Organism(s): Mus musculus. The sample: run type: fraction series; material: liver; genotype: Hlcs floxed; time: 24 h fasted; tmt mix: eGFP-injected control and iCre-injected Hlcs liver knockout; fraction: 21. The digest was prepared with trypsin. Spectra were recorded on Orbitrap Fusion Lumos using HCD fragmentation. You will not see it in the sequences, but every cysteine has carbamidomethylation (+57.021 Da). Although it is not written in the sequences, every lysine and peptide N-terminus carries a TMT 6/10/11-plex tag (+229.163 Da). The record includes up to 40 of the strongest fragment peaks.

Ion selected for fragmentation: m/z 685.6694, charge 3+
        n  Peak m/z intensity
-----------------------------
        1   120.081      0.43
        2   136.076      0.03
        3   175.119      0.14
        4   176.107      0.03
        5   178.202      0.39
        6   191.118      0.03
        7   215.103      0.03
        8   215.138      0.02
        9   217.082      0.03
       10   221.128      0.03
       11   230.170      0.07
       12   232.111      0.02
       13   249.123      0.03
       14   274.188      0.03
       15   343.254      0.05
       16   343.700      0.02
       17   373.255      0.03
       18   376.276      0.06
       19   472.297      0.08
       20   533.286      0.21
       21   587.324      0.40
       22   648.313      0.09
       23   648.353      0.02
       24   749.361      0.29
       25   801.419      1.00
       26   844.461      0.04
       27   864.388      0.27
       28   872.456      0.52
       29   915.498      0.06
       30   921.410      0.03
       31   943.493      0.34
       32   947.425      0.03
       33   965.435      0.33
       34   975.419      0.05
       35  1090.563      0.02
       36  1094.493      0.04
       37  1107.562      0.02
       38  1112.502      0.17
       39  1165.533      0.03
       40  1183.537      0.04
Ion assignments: 175.119 y1 +R; 274.188 y2 +V; 373.255 y3 +V; 533.286 y4 +C; 648.313 y5 +D; 749.361 y6 +T; 864.388 y7 +D; 965.435 y8 +T; 1112.502 y9 +F; 1183.537 y10 +A; 343.254 b1 +L; 472.297 b2 +E; 587.324 b3 +D; 801.419 b5 +VD; 872.456 b6 +A; 943.493 b7 +A; 1090.563 b8 +F; 947.425 y8-H2O; 1094.493 y9-H2O; 1165.533 y10-H2O; 844.461 a6; 915.498 a7; 215.103 int DV; 217.082 int TD; 221.128 int FT-CO; 249.123 int FT; 120.081 immonium F; 230.170 intact tag
Proposed peptides:
* LEDVDAAFTDTDCVVR [very strong, 99%]
Matched intensity: 87%
Taxon: Mus musculus
Order not shown by the fragments: V4-D5